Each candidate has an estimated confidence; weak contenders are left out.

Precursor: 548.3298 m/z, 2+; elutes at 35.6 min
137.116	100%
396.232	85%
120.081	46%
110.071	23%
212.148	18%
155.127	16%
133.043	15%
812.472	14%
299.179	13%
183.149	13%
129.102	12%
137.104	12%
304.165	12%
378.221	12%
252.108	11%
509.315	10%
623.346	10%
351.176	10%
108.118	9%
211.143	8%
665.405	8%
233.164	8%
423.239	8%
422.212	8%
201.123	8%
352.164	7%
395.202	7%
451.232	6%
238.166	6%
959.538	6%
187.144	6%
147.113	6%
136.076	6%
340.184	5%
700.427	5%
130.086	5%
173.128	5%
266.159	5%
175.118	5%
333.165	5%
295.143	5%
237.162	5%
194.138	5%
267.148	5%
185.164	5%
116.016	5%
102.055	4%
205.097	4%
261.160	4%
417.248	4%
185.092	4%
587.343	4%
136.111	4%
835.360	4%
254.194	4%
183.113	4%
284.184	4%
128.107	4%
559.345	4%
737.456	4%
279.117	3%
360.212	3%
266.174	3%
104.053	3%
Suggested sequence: K(+8)FFGVIPSGK(+8)
Confidence: 99%
Modifications: a heavy SILAC label on K1 and a heavy SILAC label on K10; Calculated mass: 1094.6459 Da; Bonds covered: 8 of 9; Source protein: Replication factor C subunit 1 (RFC1, P35251); Location: 5-14
Fragment ions: 120.081 imm F; 137.116 y1-18; 155.127 y1; 194.138 y2-18; 212.148 y2; 266.174 b2-18; 284.184 b2; 299.179 y3; 304.165 int FGV; 352.164 int FFG; 378.221 y4-18; 396.232 y4; 417.248 int FGVI; 451.232 int FFGV; 509.315 y5; 559.345 a5; 587.343 b5; 665.405 y7; 700.427 b6; 812.472 y8; 959.538 y9

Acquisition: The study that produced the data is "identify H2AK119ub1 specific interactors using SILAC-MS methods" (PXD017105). The sample originates from Homo sapiens. Recorded for this sample: strain: HEK293T; material: nuclear extract pull-down; extract: mononucleosome pull-down, in-gel digest; bait: H2AK119ub1 mononucleosome and unmodified H2A mononucleosome mixed. Proteins were proteolysed with trypsin. Fragmentation: HCD; instrument: Q Exactive.